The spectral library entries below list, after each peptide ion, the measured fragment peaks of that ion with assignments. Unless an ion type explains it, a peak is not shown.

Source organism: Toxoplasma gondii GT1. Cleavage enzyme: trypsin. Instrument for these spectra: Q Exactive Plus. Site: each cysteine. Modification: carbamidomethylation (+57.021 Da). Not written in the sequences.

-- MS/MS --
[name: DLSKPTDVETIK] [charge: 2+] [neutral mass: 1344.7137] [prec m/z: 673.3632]
#Product m/z|Abundance|Annotation
902.483|735|y8
884.471|35|y8-H2O
757.369|64|b7
589.348|110|y5
515.792|127|y9^2
451.746|37|y8^2
361.246|48|y3
260.196|139|y2
229.118|127|b2
201.123|350|a2
147.112|383|y1
130.086|183|y1-NH3
129.102|1000|y1-H2O
102.055|60|imm E
Match confidence: secure, 99%